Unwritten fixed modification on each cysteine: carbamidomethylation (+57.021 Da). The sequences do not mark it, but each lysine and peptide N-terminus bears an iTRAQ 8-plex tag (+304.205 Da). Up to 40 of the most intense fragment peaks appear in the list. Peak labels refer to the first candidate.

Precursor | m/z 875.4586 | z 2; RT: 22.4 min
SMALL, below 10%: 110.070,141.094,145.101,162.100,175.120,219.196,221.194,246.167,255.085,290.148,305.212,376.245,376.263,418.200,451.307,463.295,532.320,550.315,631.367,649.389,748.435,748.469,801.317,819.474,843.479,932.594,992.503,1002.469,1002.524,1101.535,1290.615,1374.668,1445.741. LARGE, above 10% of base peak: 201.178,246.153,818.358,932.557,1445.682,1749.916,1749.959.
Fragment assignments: 175.120 [y1] | 246.153 [y2] | 305.212 [whole tag] | 376.245 [b1] | 418.200 [y4] | 550.315 [b3] | 631.367 [b4-H2O] | 649.389 [b4] | 801.317 [y8-NH3] | 818.358 [y8] | 819.474 [b6] | 932.557 [b7] | 1002.469 [y10] | 1101.535 [y11] | 1374.668 [y14] | 1749.916 [p]
Best match: ASSVVAIPGMN[Deamidated]GDAR
Posterior probability: 0.90
PTMs: deamidation on N11
Elemental formula: C66[13C]7H124N21[15N]O25S
Calculated mass: 1748.9034 Da
Error: -0.4 ppm

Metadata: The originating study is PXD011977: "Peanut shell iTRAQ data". The sample originates from Arachis hypogaea. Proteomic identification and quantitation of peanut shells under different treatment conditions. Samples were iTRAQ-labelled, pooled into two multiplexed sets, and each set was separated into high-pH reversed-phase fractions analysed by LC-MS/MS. The sample: run type: fraction series; material: shell; extract: high-pH reversed-phase peptide fraction; itraq channels: mixed treatment conditions. The digestion used trypsin. Instrument for these spectra: TripleTOF 5600.